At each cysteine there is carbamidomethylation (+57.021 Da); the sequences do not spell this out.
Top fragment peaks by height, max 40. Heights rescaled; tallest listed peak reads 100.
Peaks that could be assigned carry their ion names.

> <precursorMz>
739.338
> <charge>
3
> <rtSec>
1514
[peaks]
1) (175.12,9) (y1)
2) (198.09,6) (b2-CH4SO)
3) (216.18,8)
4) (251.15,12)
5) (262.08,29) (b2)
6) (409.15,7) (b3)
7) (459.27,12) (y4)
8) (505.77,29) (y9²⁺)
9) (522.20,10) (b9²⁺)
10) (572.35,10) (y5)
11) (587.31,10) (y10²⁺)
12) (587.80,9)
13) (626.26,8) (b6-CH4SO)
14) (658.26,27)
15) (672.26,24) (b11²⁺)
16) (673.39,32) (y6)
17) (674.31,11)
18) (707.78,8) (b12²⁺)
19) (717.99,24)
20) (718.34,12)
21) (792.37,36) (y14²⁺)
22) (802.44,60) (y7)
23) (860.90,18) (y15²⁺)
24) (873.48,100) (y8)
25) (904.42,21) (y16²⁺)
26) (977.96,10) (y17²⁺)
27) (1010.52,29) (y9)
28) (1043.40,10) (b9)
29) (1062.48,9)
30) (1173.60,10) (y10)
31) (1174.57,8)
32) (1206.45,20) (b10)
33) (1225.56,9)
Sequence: M[+15.9949]NFSHGSHEYHAETIANVR, near certain
Calculated monoisotopic mass: 2214.9865 Da
Intensity explained: 80%
Measured neutral mass: 2214.992 Da
Order not shown by the fragments: M1-N2, G6-E9, A16-V18

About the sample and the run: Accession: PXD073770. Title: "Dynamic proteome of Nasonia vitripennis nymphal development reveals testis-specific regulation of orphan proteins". The material is from Nasonia vitripennis. Digest: trypsin. The instrument was Q Exactive HF.